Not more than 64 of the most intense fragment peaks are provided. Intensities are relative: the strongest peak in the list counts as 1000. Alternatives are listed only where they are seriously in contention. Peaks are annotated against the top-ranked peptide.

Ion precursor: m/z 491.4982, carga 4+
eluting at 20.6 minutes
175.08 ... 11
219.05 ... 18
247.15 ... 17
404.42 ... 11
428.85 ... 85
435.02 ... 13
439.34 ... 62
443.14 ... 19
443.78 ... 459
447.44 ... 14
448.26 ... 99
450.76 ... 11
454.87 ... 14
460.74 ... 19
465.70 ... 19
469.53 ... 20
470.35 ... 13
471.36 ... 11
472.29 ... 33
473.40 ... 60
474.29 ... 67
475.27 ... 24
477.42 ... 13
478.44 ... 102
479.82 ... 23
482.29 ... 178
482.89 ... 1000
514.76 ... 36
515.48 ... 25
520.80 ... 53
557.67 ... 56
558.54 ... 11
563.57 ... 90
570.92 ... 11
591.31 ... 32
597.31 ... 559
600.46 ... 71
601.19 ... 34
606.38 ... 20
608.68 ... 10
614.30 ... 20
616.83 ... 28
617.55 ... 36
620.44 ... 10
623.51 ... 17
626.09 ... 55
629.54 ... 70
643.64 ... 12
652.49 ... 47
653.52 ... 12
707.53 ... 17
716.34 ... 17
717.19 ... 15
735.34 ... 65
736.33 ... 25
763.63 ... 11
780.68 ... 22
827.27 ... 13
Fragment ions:
  616.83 y(10)++
  652.49 y(11)++
  563.57 y(14)+++
  597.31 y(15)+++
Suggested sequence: SSTQQQANNKLTEEEKK
Assignment confidence: 0.99
Next best: -
Elemental formula: C79H135N25O33
Matched intensity: 18%
Cleavages seen: 4 of 16
Precursor neutral mass: 1961.964 Da

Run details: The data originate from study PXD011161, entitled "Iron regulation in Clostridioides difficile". The sample originates from Clostridioides difficile 050-P50-2011. The study examines how Clostridioides difficile adapts to iron limitation and what role the ferric uptake regulator Fur plays, using transcriptomics, proteomics and metabolomics. Wild type and a fur mutant were grown in minimal medium with low (0.2 µM) or high (15 µM) iron and harvested in exponential phase. Recorded for this sample: material: cells (cytoplasmic proteome); genotype: wild type; treatment: low iron; dose: 0.2 µM iron; time: exponential growth phase; medium: Clostridium difficile minimal medium (CDMM). Proteins were digested with trypsin. Setup: LTQ Orbitrap Elite, CID. Fragments were measured at unit resolution, so match them within 0.5 m/z.